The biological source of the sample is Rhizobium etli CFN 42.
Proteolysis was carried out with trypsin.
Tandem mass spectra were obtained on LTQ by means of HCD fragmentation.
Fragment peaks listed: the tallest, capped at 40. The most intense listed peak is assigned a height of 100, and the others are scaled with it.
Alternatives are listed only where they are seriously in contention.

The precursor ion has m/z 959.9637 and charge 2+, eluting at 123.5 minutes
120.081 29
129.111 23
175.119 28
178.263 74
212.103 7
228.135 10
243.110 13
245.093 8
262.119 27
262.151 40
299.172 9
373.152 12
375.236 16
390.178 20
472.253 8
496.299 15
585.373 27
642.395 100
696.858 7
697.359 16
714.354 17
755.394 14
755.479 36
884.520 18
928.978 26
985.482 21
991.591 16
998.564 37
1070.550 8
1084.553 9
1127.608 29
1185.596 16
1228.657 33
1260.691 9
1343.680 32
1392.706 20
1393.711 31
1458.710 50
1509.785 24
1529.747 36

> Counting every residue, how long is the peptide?
Number of residues: 17.

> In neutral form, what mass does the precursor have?
With 1.00728 as the proton mass, (m/z − 1.00728) × 2 = 1917.913 Da.

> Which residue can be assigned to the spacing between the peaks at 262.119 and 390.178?
The observed gap, 128.059, agrees with the residue mass of glutamine (Q), 128.059.

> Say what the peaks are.
175.119 = y1, 262.151 = y2, 375.236 = y3, 585.373 = y5, 642.395 = y6, 755.479 = y7, 884.520 = y8, 998.564 = y9, 1127.608 = y10, 1228.657 = y11, 1343.680 = y12, 1458.710 = y13, 1529.747 = y14, 262.119 = b2, 390.178 = b3, 245.093 = b2-NH3, 373.152 = b3-NH3, 243.110 = NQ internal, 120.081 = imm F

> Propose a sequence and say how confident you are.
FNQADDTENEIGPLISR
Confidence in the match: secure, 99%

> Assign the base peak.
m/z 642.395 is assigned as y6, that is, the last 6 residues (GPLISR), charge 1+.

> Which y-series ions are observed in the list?
y1, y2, y3, y5, y6, y7, y8, y9, y10, y11, y12, y13 and y14.

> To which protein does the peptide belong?
Probable betaine-aldehyde dehydrogenase protein (RHE_CH03664, Q2K417), residues 309 to 325.

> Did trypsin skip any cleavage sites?
There are none.